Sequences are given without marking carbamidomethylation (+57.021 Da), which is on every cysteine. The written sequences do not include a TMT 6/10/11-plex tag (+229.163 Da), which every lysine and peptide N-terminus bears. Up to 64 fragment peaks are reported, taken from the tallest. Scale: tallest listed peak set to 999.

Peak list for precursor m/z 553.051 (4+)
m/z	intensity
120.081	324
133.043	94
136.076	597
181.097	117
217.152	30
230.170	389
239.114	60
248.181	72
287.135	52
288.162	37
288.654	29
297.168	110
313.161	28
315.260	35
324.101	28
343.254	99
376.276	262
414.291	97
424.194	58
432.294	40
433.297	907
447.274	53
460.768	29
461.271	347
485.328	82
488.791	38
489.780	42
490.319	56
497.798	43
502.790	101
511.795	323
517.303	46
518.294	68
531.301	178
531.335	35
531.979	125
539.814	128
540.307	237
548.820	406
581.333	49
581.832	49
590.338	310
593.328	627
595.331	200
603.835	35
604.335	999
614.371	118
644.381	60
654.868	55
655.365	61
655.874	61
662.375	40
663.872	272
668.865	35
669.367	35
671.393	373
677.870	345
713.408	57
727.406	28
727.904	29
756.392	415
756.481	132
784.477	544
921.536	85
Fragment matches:
| m/z | ion |
|---|---|
| 376.276 | y1 |
| 433.297 | y2 |
| 217.152 | y2++ |
| 593.328 | y3 |
| 297.168 | y3++ |
| 756.392 | y4 |
| 343.254 | b1 |
| 414.291 | b2 |
| 485.328 | b3 |
| 614.371 | b4 |
| 671.393 | b5 |
| 784.477 | b6 |
| 921.536 | b7 |
| 461.271 | b7++ |
| 511.795 | b8++ |
| 540.307 | b9++ |
| 604.335 | b10++ |
| 677.870 | b11++ |
| 727.406 | b12++ |
| 288.654 | y3-NH3++ |
| 502.790 | b8-H2O++ |
| 531.301 | b9-H2O++ |
| 595.331 | b10-H2O++ |
| 668.865 | b11-H2O++ |
| 315.260 | a1 |
| 756.481 | a6 |
| 239.114 | HT internal |
| 287.135 | TGQ internal |
| 324.101 | YC internal |
| 424.194 | HTGQ internal |
| 120.081 | imm. F |
| 133.043 | imm. C(cam) |
| 136.076 | imm. Y |
| 230.170 | tag ion |
| 669.367 | b11-H2O++ M+1 |
| 727.904 | b12++ M+1 |
Ranked matches:
1) IAAEGIHTGQFVYCGK [high]
Modified residues: only the fixed ones
Explained intensity: 78%
Backbone bonds with an ion: 15 of 15
Neutral mass: 2208.175 Da

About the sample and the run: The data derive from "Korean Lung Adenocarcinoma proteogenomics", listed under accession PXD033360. The sample was obtained from Homo sapiens. Sample conditions: material: lung tissue; clinical group: never-smoker lung adenocarcinoma without EGFR or ALK alteration; extract: tryptic peptides, high-pH reversed-phase fraction, global proteome; fraction: 8. Digestion was done with trypsin. Recorded with HCD fragmentation (instrument: Q Exactive).